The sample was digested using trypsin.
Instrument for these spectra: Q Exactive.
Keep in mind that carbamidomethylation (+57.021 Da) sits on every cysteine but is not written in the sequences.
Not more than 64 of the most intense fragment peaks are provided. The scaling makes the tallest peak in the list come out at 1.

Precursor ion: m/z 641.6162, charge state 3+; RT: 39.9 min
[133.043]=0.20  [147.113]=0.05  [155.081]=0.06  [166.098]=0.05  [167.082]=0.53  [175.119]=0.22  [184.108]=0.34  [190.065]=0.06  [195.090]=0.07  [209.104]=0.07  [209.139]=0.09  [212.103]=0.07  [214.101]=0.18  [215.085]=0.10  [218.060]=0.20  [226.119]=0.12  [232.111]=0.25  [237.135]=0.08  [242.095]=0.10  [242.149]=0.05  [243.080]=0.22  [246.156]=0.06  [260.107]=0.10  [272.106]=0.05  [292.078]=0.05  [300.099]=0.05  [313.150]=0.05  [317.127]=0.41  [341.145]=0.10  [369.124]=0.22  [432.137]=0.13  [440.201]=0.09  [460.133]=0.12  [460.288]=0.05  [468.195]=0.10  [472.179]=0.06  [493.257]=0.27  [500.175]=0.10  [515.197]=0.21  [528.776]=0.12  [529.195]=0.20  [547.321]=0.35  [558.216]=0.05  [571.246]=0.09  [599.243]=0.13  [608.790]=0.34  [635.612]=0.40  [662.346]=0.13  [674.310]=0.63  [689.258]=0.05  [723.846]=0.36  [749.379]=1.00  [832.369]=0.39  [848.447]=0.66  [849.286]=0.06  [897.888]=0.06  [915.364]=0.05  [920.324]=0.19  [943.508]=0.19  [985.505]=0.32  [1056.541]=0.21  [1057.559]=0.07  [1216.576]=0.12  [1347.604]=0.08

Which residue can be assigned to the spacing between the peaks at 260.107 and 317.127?
Observed 57.020, residue mass 57.021, matched to glycine (G).

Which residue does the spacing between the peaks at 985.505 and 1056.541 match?
A gap of 71.036 fits alanine (A), residue mass 71.037.

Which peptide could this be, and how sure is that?
QMGCVMCAHVSDSTIAR
Estimated confidence: very strong
Other contenders: -

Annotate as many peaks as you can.
175.119 y1 | 246.156 y2 | 460.288 y4 | 547.321 y5 | 662.346 y6 | 749.379 y7 | 848.447 y8 | 985.505 y9 | 493.257 y9^2+ | 1056.541 y10 | 528.776 y10^2+ | 1216.576 y11 | 608.790 y11^2+ | 1347.604 y12 | 674.310 y12^2+ | 723.846 y13^2+ | 832.369 y15^2+ | 897.888 y16^2+ | 260.107 b2 | 317.127 b3 | 242.095 b2-H2O | 243.080 b2-NH3 | 300.099 b3-NH3 | 460.133 b4-NH3 | 558.216 b5-H2O | 689.258 b6-H2O | 849.286 b7-H2O | 920.324 b8-H2O | 529.195 b9-H2O^2+ | 232.111 a2 | 635.612 prec-H2O^3+ | 190.065 int(GC-CO) | 209.104 int(AH) | 209.139 int(HV-CO) | 218.060 int(GC) | 237.135 int(HV) | 292.078 int(MC) | 500.175 int(MCAH) | 133.043 imm. C(cam)

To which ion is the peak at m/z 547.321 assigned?
That peak, m/z 547.321, is y5: the last 5 residues (STIAR), charge 1+.

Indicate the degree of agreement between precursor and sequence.
From the calculated m/z, 641.6162, an error of 0.0 ppm follows.

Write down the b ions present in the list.
b2 and b3.

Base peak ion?
The annotation at m/z 749.379 is y7, which stands for the last 7 residues (SDSTIAR), charge 1+.